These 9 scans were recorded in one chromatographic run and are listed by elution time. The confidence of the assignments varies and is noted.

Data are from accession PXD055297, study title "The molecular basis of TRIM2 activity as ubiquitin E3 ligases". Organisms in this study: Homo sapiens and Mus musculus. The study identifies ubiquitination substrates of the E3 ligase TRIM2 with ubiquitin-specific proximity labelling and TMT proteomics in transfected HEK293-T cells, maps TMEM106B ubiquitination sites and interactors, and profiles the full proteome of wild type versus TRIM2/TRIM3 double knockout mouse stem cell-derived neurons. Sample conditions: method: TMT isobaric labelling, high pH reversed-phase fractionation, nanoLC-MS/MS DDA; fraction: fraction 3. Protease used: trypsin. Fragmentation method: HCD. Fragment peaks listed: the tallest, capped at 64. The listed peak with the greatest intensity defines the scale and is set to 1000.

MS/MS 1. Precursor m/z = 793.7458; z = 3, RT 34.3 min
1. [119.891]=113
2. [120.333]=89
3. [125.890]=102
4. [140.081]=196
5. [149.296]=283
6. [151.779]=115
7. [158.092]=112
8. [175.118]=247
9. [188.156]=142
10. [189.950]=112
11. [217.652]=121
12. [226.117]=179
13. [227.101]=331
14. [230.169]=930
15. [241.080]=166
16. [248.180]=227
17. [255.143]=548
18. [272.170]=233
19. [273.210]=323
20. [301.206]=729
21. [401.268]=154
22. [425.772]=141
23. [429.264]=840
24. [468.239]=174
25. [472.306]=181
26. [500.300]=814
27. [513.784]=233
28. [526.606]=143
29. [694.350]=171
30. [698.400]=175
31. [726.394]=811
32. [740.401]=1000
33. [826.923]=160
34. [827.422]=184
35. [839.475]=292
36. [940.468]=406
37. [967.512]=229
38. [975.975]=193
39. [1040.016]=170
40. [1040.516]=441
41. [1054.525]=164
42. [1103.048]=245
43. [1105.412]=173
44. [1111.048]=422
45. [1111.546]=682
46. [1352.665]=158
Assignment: [TMT6plex]-AQAPELQQEEERPGAVGSPR selected as M+1 [low, 45%]; [TMT6plex]-AQAPELQQ[Deamidated]EEERPGAVGSPR [very low, 25%]; [TMT6plex]-AQAPELQ[Deamidated]QEEERPGAVGSPR [very low, 15%]; something else [very low, 15%]
Annotation, taking the likeliest candidate: 158.092 (y1-NH3) | 175.118 (y1) | 226.117 (PGA internal) | 227.101 (PE internal) | 230.169 (whole tag) | 255.143 (y2-NH3) | 272.170 (y2) | 273.210 (a1) | 301.206 (b1) | 401.268 (a2) | 429.264 (b2) | 472.306 (a3) | 500.300 (b3) | 698.400 (a5) | 726.394 (b5) | 740.401 (y8) | 826.923 (y15^2+) | 827.422 (y15^2+ M+1) | 839.475 (b6)

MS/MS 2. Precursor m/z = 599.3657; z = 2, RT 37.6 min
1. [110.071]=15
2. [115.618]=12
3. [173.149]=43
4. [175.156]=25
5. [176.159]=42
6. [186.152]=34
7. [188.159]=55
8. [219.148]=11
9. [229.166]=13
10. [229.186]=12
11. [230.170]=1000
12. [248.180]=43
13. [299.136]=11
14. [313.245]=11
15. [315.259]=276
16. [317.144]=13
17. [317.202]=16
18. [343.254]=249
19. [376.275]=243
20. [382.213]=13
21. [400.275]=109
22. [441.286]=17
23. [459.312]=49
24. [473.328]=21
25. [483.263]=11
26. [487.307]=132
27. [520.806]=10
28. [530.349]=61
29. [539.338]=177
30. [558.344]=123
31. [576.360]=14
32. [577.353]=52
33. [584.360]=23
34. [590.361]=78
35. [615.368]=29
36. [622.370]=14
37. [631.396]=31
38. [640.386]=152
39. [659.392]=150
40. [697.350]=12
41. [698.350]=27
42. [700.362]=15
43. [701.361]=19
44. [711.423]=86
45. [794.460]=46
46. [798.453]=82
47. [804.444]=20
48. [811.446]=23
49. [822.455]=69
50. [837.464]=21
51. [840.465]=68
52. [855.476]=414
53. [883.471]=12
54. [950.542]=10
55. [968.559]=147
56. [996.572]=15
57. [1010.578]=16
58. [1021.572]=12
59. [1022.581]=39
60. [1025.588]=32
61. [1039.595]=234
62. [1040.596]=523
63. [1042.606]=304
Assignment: [TMT6plex]-IGSATYK[TMT6plex] [high, 99%]
Monoisotopic mass: 1196.7171 Da | Backbone bonds with an ion: 6 of 6 | Termini: one end was not made by the enzyme
Annotation: 230.170 (whole tag) | 315.259 (a1) | 317.144 (GSAT internal) | 343.254 (b1) | 376.275 (y1) | 400.275 (b2) | 459.312 (a3) | 487.307 (b3) | 530.349 (a4) | 539.338 (y2) | 558.344 (b4) | 590.361 (prec-H2O^2+) | 622.370 (y3-H2O) | 631.396 (a5) | 640.386 (y3) | 659.392 (b5) | 711.423 (y4) | 794.460 (a6) | 798.453 (y5) | 804.444 (b6-H2O) | 822.455 (b6) | 837.464 (y6-H2O) | 855.476 (y6)

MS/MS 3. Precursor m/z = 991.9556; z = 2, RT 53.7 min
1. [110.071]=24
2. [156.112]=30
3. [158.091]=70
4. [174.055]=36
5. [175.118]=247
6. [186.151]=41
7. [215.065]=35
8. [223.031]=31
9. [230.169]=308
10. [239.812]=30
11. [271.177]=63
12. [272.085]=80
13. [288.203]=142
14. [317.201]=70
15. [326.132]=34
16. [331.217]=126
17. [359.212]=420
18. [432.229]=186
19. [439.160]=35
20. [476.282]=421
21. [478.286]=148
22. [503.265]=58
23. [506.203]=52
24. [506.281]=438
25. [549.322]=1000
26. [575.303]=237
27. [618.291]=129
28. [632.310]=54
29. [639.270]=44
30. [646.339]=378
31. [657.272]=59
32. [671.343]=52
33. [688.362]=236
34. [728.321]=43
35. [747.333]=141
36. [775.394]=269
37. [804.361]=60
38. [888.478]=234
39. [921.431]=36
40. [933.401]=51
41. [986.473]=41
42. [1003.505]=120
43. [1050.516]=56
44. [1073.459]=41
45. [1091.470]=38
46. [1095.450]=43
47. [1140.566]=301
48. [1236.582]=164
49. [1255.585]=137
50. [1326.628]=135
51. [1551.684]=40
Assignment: [TMT6plex]-SDAEDGEGTVASW[Dioxidation]ELR [fairly high, 85%]; something else [very low, 15%]
Monoisotopic mass: 1981.9068 Da | Backbone bonds with an ion: 10 of 15
Annotation: 158.091 (y1-NH3) | 175.118 (y1) | 230.169 (whole tag) | 271.177 (y2-NH3) | 288.203 (y2) | 317.201 (b1) | 432.229 (b2) | 503.265 (b3) | 618.291 (y4-NH3) | 632.310 (b4) | 747.333 (b5) | 804.361 (b6) | 933.401 (b7) | 1050.516 (y9) | 1073.459 (b9-H2O) | 1091.470 (b9) | 1236.582 (y11) | 1551.684 (y14)

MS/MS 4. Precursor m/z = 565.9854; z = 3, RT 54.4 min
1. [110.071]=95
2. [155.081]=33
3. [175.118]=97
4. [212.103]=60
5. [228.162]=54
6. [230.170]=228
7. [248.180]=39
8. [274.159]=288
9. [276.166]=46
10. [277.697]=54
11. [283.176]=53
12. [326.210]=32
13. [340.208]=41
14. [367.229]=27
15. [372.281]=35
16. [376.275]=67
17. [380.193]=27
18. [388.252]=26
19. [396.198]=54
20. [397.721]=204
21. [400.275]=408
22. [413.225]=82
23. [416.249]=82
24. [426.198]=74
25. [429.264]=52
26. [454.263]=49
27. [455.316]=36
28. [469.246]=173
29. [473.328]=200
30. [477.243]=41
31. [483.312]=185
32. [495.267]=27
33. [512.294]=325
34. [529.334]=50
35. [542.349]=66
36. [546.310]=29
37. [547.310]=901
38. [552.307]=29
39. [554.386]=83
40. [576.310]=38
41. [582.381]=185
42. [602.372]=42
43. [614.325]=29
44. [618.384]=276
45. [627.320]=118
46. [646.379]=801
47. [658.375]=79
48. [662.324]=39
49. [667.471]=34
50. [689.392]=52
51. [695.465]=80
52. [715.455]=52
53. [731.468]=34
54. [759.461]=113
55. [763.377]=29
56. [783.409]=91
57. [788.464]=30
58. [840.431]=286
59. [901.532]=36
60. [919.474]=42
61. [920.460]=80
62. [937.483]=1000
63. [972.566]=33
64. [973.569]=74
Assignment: [TMT6plex]-GLM[Oxidation]VLPGGVDVHTR [high, 99%]
Monoisotopic mass: 1694.9341 Da | Backbone bonds with an ion: 11 of 13 | Termini: one end was not made by the enzyme
Annotation: 110.071 (immonium H) | 155.081 (PG internal) | 175.118 (y1) | 212.103 (PGG internal) | 230.170 (whole tag) | 276.166 (y2) | 372.281 (a2) | 396.198 (y3-NH3) | 400.275 (b2) | 413.225 (y3) | 426.198 (PGGVD internal) | 469.246 (y9^2+) | 483.312 (b3-CH4SO) | 495.267 (y4-NH3) | 512.294 (y4) | 547.310 (b3) | 582.381 (b4-CH4SO) | 618.384 (a4) | 627.320 (y5) | 646.379 (b4) | 695.465 (b5-CH4SO) | 731.468 (a5) | 759.461 (b5) | 783.409 (y7) | 840.431 (y8) | 919.474 (y9-H2O) | 920.460 (y9-NH3) | 937.483 (y9)

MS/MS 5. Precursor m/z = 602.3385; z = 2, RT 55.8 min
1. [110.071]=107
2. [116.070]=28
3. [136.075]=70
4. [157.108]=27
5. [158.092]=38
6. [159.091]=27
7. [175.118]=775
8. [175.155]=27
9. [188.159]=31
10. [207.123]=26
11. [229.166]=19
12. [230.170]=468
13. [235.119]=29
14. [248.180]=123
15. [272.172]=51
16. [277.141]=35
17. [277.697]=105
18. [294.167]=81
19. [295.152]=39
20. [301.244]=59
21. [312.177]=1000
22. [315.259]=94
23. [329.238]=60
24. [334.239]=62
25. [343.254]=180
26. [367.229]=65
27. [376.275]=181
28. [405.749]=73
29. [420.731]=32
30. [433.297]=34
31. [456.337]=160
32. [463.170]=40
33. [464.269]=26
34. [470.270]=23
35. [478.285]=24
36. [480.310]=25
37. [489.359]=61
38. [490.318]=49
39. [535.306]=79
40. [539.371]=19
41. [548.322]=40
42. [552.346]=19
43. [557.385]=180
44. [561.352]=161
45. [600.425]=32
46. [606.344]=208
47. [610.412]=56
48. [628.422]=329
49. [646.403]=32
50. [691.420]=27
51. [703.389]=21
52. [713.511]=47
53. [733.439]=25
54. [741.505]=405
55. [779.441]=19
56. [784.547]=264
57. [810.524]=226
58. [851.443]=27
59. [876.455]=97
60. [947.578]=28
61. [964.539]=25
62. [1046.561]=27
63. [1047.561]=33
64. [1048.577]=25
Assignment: [TMT6plex]-ILTALC[Trioxidation]HR [fairly high, 90%]
Monoisotopic mass: 1202.6644 Da | Backbone bonds with an ion: 7 of 7
Annotation: 110.071 (immonium H) | 157.108 (y1-H2O) | 158.092 (y1-NH3) | 175.118 (y1) | 230.170 (whole tag) | 294.167 (y2-H2O) | 295.152 (y2-NH3) | 312.177 (y2) | 315.259 (a1) | 343.254 (b1) | 456.337 (b2) | 463.170 (y3) | 539.371 (b3-H2O) | 557.385 (b3) | 600.425 (a4) | 610.412 (b4-H2O) | 628.422 (b4) | 713.511 (a5) | 741.505 (b5)

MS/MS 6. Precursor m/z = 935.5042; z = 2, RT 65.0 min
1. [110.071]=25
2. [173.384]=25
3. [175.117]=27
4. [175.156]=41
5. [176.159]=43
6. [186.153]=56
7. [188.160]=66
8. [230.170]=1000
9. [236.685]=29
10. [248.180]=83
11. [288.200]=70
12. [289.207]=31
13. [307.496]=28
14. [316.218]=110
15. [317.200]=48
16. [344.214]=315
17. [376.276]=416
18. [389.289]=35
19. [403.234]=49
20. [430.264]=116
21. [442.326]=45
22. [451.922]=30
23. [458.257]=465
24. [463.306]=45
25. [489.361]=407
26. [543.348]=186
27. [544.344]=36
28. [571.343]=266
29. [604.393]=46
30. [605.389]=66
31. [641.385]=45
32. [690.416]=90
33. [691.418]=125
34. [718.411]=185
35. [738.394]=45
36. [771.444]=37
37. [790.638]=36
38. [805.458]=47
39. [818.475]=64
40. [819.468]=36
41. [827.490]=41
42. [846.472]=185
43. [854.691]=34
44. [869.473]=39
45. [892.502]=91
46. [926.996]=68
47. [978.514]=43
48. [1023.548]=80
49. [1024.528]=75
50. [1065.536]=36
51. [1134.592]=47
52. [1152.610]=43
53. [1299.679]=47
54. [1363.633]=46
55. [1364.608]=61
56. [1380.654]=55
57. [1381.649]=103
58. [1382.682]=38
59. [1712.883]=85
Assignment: [TMT6plex]-NNLFQMSNSDIK[TMT6plex] selected as M+1 [high, 99%]
Monoisotopic mass: 1867.9868 Da | Backbone bonds with an ion: 11 of 11
Annotation: 230.170 (whole tag) | 316.218 (a1) | 344.214 (b1) | 376.276 (y1) | 430.264 (a2) | 458.257 (b2) | 489.361 (y2) | 543.348 (a3) | 571.343 (b3) | 604.393 (y3) | 690.416 (a4) | 691.418 (y4) | 718.411 (b4) | 805.458 (y5) | 818.475 (a5) | 846.472 (b5) | 892.502 (y6) | 1023.548 (y7) | 1363.633 (b10-NH3) | 1380.654 (b10) | 1381.649 (b10 M+1)

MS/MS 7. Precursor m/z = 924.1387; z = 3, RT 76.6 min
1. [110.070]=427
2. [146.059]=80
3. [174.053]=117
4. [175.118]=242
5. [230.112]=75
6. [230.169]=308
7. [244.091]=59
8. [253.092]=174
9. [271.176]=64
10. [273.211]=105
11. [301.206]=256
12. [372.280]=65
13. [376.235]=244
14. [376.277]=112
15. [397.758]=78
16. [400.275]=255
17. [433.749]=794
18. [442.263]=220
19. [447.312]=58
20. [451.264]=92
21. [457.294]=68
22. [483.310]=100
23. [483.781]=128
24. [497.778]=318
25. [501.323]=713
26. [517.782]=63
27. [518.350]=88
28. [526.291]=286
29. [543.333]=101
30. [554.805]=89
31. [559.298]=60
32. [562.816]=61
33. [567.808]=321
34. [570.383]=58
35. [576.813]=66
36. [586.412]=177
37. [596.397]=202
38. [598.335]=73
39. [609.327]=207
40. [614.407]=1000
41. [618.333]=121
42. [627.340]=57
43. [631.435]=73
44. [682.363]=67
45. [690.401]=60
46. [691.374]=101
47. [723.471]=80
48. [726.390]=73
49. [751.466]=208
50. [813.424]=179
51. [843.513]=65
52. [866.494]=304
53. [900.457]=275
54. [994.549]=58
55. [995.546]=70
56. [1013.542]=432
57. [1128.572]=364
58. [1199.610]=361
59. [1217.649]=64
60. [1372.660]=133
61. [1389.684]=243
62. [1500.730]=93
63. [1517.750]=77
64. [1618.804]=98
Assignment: [TMT6plex]-AVTLHDQGTTQW[Trp->Kynurenin]ADLSSQFYLR [fairly high, 90%]
Monoisotopic mass: 2769.3925 Da | Backbone bonds with an ion: 20 of 21
Annotation: 110.070 (immonium H) | 175.118 (y1) | 230.112 (TQ internal) | 230.169 (whole tag) | 244.091 (DQ internal) | 253.092 (HD internal) | 271.176 (y2-NH3) | 273.211 (a1) | 301.206 (b1) | 372.280 (a2) | 376.235 (b5^2+) | 400.275 (b2) | 433.749 (b6^2+) | 451.264 (y3) | 483.310 (b3-H2O) | 497.778 (b7^2+) | 501.323 (b3) | 517.782 (b8-NH3^2+) | 526.291 (b8^2+) | 567.808 (b9-H2O^2+) | 576.813 (b9^2+) | 586.412 (a4) | 596.397 (b4-H2O) | 598.335 (y4) | 614.407 (b4) | 618.333 (b10-H2O^2+) | 627.340 (b10^2+) | 682.363 (b11-H2O^2+) | 691.374 (b11^2+) | 723.471 (a5) | 726.390 (y5) | 751.466 (b5) | 813.424 (y6) | 866.494 (b6) | 900.457 (y7) | 994.549 (b7) | 995.546 (b7 M+1) | 1013.542 (y8) | 1128.572 (y9) | 1199.610 (y10) | 1372.660 (y11-NH3) | 1389.684 (y11) | 1500.730 (y12-NH3) | 1517.750 (y12) | 1618.804 (y13)

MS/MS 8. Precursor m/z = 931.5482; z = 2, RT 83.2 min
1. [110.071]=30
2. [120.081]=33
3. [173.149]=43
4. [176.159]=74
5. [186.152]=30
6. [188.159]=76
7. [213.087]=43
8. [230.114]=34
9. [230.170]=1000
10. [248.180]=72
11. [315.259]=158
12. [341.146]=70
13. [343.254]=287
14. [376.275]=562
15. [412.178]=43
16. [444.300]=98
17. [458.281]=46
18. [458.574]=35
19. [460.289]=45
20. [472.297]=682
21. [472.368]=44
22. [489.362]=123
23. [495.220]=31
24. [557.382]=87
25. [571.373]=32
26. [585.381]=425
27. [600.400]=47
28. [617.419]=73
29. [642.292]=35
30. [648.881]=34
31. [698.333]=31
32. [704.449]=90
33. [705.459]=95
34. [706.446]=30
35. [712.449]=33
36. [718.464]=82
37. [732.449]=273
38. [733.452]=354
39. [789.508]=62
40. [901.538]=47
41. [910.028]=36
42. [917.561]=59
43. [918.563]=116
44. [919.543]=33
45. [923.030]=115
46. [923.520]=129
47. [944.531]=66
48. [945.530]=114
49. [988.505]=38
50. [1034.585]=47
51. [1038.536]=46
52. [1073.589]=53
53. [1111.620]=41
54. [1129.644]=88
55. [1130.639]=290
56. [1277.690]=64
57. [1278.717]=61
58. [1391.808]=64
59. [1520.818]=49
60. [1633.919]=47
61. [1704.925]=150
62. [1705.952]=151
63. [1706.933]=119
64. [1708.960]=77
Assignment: [TMT6plex]-LELFPDQATQLK[TMT6plex] selected as M+1 [high, 99%]
Monoisotopic mass: 1860.0762 Da | Backbone bonds with an ion: 10 of 11
Annotation: 120.081 (immonium F) | 213.087 (PD internal) | 230.114 (TQ internal) | 230.170 (whole tag) | 315.259 (a1) | 341.146 (PDQ internal) | 343.254 (b1) | 376.275 (y1) | 444.300 (a2) | 472.297 (b2) | 489.362 (y2) | 557.382 (a3) | 585.381 (b3) | 617.419 (y3) | 704.449 (a4) | 705.459 (a4 M+1) | 718.464 (y4) | 732.449 (b4) | 733.452 (b4 M+1) | 789.508 (y5) | 917.561 (y6) | 918.563 (y6 M+1) | 944.531 (b6) | 945.530 (b6 M+1) | 1111.620 (y8-H2O) | 1129.644 (y8) | 1130.639 (y8 M+1)

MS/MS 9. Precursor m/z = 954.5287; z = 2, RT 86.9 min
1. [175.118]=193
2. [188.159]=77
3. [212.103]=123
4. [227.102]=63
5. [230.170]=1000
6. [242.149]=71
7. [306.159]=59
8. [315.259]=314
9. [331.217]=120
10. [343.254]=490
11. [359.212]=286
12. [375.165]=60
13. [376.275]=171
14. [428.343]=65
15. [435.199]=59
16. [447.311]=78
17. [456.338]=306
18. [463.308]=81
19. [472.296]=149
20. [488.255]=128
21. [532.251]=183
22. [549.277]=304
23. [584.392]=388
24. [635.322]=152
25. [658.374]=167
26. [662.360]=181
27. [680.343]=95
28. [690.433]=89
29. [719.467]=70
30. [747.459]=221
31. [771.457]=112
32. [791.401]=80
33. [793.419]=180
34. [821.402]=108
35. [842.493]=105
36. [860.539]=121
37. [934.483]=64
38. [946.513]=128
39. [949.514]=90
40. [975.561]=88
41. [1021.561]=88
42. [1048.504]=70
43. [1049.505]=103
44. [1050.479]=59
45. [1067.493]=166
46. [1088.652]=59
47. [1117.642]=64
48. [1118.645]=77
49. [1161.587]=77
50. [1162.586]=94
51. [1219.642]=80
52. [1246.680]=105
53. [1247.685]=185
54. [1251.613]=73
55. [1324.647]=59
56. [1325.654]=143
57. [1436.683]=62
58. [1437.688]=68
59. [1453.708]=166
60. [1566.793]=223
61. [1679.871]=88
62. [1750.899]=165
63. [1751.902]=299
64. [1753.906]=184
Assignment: [TMT6plex]-LLQYIQEEIPNYR [high, 99%]
Monoisotopic mass: 1907.0356 Da | Backbone bonds with an ion: 9 of 12 | Termini: one end was not made by the enzyme
Annotation: 175.118 (y1) | 230.170 (whole tag) | 315.259 (a1) | 343.254 (b1) | 375.165 (PNY internal) | 428.343 (a2) | 435.199 (y3-NH3) | 456.338 (b2) | 532.251 (y4-NH3) | 549.277 (y4) | 584.392 (b3) | 662.360 (y5) | 719.467 (a4) | 747.459 (b4) | 791.401 (y6) | 860.539 (b5) | 1048.504 (y8) | 1117.642 (b7) | 1118.645 (b7 M+1) | 1161.587 (y9) | 1162.586 (y9 M+1) | 1246.680 (b8) | 1324.647 (y10)